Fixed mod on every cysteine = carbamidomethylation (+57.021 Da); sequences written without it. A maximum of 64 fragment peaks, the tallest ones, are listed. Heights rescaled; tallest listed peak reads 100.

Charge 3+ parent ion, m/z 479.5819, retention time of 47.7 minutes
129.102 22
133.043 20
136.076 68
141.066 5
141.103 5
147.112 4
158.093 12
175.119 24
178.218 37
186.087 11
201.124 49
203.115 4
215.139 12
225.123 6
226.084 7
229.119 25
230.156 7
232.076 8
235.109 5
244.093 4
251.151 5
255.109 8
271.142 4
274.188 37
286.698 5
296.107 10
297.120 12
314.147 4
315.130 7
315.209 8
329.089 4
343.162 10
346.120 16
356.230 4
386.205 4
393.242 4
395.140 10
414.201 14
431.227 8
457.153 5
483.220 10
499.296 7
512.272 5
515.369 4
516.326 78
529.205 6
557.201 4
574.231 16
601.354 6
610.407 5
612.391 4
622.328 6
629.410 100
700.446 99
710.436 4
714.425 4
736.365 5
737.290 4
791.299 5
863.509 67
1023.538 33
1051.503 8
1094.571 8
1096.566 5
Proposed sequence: VENACYALK(+114.04)VR, firm, 99%
Molecular formula: C61H101N19O19S
Theoretical neutral mass: 1435.7242 Da
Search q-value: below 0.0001
From protein: Translin-associated protein X (TSNAX, Q99598)
Organism: Homo sapiens
Observed mass: 1435.724 Da
Residues the ladder does not order: V1-E2
Fragment assignments: 175.119 -> y(1), 274.188 -> y(2), 516.326 -> y(3), 629.410 -> y(4), 315.209 -> y(4)++, 700.446 -> y(5), 863.509 -> y(6), 1023.538 -> y(7), 512.272 -> y(7)++, 1094.571 -> y(8), 229.119 -> b(2), 343.162 -> b(3), 414.201 -> b(4), 574.231 -> b(5), 737.290 -> b(6), 158.093 -> y(1)-NH3, 499.296 -> y(3)-NH3, 612.391 -> y(4)-NH3, 557.201 -> b(5)-NH3, 791.299 -> b(7)-NH3, 201.124 -> a(2), 386.205 -> a(4), 186.087 -> int(NA), 226.084 -> int(EN-H2O), 232.076 -> int(AC), 235.109 -> int(YA), 244.093 -> int(EN), 297.120 -> int(ENA-H2O), 315.130 -> int(ENA), 346.120 -> int(NAC), 356.230 -> int(LK(+114.04)), 395.140 -> int(ACY), 133.043 -> immonium C(cam), 136.076 -> immonium Y

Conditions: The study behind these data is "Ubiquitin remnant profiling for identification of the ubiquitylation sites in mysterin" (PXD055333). This one is from Homo sapiens. enzyme=trypsin. Fragmentation: HCD; instrument: Orbitrap Fusion Lumos.